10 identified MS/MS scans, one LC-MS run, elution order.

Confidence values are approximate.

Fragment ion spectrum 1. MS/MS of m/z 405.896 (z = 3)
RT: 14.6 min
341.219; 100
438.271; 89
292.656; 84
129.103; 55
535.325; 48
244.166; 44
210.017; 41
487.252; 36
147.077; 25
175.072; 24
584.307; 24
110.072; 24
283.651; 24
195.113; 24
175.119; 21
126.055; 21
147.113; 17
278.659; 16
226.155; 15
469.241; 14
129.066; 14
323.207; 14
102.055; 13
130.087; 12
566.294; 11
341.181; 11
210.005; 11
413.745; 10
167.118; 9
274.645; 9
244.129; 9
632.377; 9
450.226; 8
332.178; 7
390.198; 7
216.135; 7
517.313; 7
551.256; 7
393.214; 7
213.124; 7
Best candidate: SSSKPPPPPPPK
Confidence: 99%
Calculated mass: 1214.6659 Da | Cleavages seen: 9 of 11
Labelled peaks: 129.10: y1-H2O, 130.09: y1-NH3, 147.08: a2, 147.11: y1, 167.12: int(PP-CO), 175.07: b2, 195.11: int(PP), 216.14: int(SK), 226.16: y2-H2O, 244.13: b5²⁺, 244.17: y2, 283.65: b6-H2O²⁺, 292.66: b6²⁺, 323.21: y3-H2O, 332.18: b7-H2O²⁺, 341.18: b7²⁺, 341.22: y3, 390.20: b4, 413.75: y8²⁺, 438.27: y4, 469.24: b5-H2O, 487.25: b5, 535.33: y5, 566.29: b6-H2O, 584.31: b6, 632.38: y6

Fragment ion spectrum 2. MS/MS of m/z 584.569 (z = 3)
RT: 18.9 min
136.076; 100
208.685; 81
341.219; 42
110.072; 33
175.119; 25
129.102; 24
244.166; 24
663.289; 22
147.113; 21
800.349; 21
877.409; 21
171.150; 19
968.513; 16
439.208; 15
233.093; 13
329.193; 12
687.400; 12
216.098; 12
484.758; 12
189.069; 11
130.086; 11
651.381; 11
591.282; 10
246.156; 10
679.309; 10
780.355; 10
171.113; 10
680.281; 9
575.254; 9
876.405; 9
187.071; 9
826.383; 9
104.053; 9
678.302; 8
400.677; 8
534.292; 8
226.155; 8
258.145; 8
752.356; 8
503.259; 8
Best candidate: YNDGC[Carbamidomethyl]NEVHC[Carbamidomethyl]SSPGR
Confidence: 90%
Calculated mass: 1750.6788 Da | Cleavages seen: 6 of 14
Labelled peaks: 110.07: immonium H, 136.08: immonium Y, 175.12: y1, 329.19: y3, 400.68: y7²⁺, 503.26: y5, 663.29: y6, 680.28: y12²⁺, 800.35: y7

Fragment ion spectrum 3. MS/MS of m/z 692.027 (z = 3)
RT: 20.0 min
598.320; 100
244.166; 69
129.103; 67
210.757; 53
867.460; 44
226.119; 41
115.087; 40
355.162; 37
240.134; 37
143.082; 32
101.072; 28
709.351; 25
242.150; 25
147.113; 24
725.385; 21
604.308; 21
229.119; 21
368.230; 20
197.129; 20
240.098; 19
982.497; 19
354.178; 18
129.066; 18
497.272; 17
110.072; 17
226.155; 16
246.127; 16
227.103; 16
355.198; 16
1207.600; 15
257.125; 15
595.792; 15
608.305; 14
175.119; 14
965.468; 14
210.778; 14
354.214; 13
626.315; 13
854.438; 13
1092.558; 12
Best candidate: AAVEEKPAAPQQQQPEQPK
Confidence: 99%
Calculated mass: 2073.0491 Da | Cleavages seen: 9 of 18
Labelled peaks: 101.07: immonium Q, 115.09: a2, 129.10: y1-H2O, 143.08: b2, 147.11: y1, 226.12: int(PQ), 226.16: y2-H2O, 227.10: int(PE), 229.12: int(VE), 240.13: int(PAA), 242.15: b3, 244.17: y2, 257.13: int(QQ), 354.18: int(PQQ), 354.21: y3-H2O, 355.16: int(QPE), 355.20: y3-NH3, 368.23: int(KPAA), 595.79: y10-NH3²⁺, 598.32: y5, 604.31: y10²⁺, 709.35: y6-NH3, 725.39: b7, 854.44: y7, 867.46: b9, 965.47: y8-NH3, 982.50: y8, 1207.60: y10

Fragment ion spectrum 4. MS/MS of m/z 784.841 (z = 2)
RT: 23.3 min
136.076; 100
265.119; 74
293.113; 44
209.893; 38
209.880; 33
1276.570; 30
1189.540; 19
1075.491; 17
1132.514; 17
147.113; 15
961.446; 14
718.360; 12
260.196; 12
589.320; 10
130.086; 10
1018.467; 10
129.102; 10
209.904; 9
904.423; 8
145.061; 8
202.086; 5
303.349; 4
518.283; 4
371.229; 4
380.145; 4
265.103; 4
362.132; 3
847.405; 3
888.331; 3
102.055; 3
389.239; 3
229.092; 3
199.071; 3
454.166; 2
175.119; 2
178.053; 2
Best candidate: YESGGGGGGEEAEEIK
Confidence: 99%
Calculated mass: 1567.6638 Da | Cleavages seen: 14 of 15
Labelled peaks: 102.06: immonium E, 129.10: y1-H2O, 130.09: y1-NH3, 136.08: immonium Y, 145.06: int(SG), 147.11: y1, 229.09: int(GGGG), 260.20: y2, 265.12: a2, 293.11: b2, 362.13: b3-H2O, 371.23: y3-H2O, 380.15: b3, 389.24: y3, 518.28: y4, 589.32: y5, 718.36: y6, 847.41: y7, 904.42: y8, 961.45: y9, 1018.47: y10, 1075.49: y11, 1132.51: y12, 1189.54: y13, 1276.57: y14

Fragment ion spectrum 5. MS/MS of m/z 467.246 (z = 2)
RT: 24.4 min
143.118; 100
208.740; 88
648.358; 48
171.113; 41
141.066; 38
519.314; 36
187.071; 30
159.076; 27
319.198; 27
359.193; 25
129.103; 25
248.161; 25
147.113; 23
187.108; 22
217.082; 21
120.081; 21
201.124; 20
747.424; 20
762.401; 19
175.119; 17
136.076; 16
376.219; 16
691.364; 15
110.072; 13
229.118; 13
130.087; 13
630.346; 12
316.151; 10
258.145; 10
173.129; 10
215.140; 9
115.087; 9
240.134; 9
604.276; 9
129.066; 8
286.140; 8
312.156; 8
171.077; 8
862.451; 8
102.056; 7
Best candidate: ADVESIATK
Confidence: 90%
Calculated mass: 932.4815 Da | Cleavages seen: 7 of 8
Labelled peaks: 102.06: immonium E, 129.10: y1-H2O, 130.09: y1-NH3, 147.11: y1, 159.08: a2, 187.07: b2, 248.16: y2, 258.15: a3, 286.14: b3, 316.15: int(VES), 319.20: y3, 519.31: y5, 630.35: y6-H2O, 648.36: y6, 747.42: y7, 862.45: y8

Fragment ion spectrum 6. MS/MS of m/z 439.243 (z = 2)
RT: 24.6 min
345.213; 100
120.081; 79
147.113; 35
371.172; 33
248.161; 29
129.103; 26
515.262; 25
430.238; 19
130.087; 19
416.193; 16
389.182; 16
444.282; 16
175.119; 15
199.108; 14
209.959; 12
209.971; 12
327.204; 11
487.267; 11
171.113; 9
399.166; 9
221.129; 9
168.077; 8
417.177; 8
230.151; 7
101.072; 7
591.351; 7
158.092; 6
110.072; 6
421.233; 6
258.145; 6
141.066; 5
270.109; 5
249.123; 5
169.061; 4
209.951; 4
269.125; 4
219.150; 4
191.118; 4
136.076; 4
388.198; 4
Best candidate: QGTFVPTK
Confidence: 99%
Calculated mass: 876.4705 Da | Cleavages seen: 5 of 7
Labelled peaks: 101.07: a1, 120.08: immonium F, 129.10: y1-H2O, 130.09: y1-NH3, 147.11: y1, 158.09: a2, 168.08: b2-H2O, 169.06: b2-NH3, 171.11: int(PT-CO), 199.11: int(PT), 221.13: int(TF-CO), 230.15: y2-H2O, 248.16: y2, 249.12: int(TF), 269.13: b3-H2O, 270.11: b3-NH3, 327.20: y3-H2O, 345.21: y3, 416.19: b4-H2O, 417.18: b4-NH3, 430.24: p-H2O²⁺, 444.28: y4, 515.26: b5-H2O, 591.35: y5

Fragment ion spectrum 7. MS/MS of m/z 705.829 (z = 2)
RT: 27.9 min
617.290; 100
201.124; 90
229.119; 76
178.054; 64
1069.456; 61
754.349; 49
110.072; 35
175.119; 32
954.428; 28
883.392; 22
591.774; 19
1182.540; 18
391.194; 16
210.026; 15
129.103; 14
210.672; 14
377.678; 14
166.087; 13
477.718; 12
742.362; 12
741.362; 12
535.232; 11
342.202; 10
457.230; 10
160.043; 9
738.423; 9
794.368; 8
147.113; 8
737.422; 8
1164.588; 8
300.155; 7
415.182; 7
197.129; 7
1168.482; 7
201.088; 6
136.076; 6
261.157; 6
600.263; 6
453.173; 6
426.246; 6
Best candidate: DLIDAEHPESER
Confidence: 99%
Calculated mass: 1409.6423 Da | Cleavages seen: 8 of 11
Labelled peaks: 110.07: immonium H, 175.12: y1, 201.09: int(AE), 201.12: a2, 229.12: b2, 300.16: int(IDA), 342.20: b3, 377.68: y6²⁺, 391.19: y3, 453.17: int(DAEH), 457.23: b4, 477.72: y8²⁺, 535.23: y9²⁺, 591.77: y10²⁺, 600.26: y5-NH3, 617.29: y5, 754.35: y6, 794.37: b7, 883.39: y7, 954.43: y8, 1069.46: y9, 1182.54: y10

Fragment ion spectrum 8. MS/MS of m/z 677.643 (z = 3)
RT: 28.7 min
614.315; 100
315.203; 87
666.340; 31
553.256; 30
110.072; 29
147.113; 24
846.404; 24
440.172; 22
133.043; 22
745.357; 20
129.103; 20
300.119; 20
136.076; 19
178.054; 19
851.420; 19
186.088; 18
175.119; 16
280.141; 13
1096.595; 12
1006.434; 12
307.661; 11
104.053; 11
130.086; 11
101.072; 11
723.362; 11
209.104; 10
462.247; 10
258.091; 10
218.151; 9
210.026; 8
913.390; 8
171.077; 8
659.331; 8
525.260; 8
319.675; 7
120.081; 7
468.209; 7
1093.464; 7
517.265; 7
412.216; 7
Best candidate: AAHC[Carbamidomethyl]IIGQSSC[Carbamidomethyl]TMPSDPAK
Confidence: 99%
Calculated mass: 2029.9020 Da | Cleavages seen: 15 of 18
Labelled peaks: 101.07: immonium Q, 104.05: immonium M, 110.07: immonium H, 129.10: y1-H2O, 130.09: y1-NH3, 133.04: immonium C(cam), 147.11: y1, 186.09: int(GQ), 209.10: int(AH), 218.15: y2, 280.14: b3, 300.12: int(PSD), 307.66: y6²⁺, 315.20: y3, 412.22: y4-H2O, 440.17: b4, 468.21: int(PSDPA), 517.27: y5, 525.26: a5, 553.26: b5, 614.32: y6, 666.34: b6, 723.36: b7, 745.36: y7, 846.40: y8, 851.42: b8, 1006.43: y9, 1093.46: y10

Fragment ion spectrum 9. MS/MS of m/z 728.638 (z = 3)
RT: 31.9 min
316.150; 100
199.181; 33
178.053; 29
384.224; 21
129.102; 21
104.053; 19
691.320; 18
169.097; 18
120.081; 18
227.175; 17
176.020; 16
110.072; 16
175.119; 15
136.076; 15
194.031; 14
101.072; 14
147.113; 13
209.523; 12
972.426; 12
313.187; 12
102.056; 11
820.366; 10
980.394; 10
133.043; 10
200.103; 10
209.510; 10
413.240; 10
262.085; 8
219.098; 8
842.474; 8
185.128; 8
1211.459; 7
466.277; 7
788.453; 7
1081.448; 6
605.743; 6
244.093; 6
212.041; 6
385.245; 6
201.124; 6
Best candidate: PTHQFTMEMTC[Carbamidomethyl]EGC[Carbamidomethyl]ANAAK
Confidence: 90%
Calculated mass: 2182.8904 Da | Cleavages seen: 6 of 18
Labelled peaks: 101.07: immonium Q, 102.06: immonium E, 104.05: immonium M, 110.07: immonium H, 120.08: immonium F, 129.10: y1-H2O, 133.04: immonium C(cam), 147.11: y1, 201.12: y2-NH3, 691.32: y7, 820.37: y8, 972.43: b8, 980.39: y9, 1081.45: y10

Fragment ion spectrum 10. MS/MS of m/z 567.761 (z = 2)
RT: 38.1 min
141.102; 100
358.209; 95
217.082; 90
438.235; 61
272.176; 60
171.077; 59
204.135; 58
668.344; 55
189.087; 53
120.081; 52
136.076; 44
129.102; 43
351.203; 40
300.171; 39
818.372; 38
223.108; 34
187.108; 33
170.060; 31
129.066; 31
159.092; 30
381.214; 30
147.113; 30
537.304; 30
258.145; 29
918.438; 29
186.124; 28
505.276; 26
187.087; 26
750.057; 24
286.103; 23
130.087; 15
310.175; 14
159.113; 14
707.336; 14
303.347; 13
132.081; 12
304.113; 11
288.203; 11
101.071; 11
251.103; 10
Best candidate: TDSYMVSFGK
Confidence: 99%
Calculated mass: 1133.5063 Da | Cleavages seen: 8 of 9
Labelled peaks: 120.08: immonium F, 129.10: y1-H2O, 130.09: y1-NH3, 136.08: immonium Y, 147.11: y1, 186.12: y2-H2O, 187.11: y2-NH3, 189.09: a2, 204.14: y2, 217.08: b2, 223.11: int(SY-CO), 251.10: int(SY), 286.10: b3-H2O, 304.11: b3, 351.20: y3, 438.24: y4, 537.30: y5, 668.34: y6, 918.44: y8

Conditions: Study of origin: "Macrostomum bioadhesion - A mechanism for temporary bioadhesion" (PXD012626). The sample was prepared from Macrostomum lignano. The peptides come from proteins digested with trypsin. Setup: Q Exactive, HCD.